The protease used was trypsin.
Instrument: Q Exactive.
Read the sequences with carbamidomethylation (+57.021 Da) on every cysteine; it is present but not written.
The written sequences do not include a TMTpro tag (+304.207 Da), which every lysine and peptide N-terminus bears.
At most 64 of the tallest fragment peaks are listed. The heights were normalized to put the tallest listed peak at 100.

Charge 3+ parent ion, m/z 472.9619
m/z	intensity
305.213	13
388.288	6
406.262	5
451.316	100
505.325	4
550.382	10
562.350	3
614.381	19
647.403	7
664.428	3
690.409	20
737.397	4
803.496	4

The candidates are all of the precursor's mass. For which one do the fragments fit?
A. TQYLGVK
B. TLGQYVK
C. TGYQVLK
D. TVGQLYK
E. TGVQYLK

It is D, TVGQLYK.

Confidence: confident, 98%
Peak labels: {"tag ion": 305.21, "b1": 406.26, "y1": 451.32, "b2": 505.33, "b3": 562.35, "y2": 614.38, "b4": 690.41, "b5": 803.50}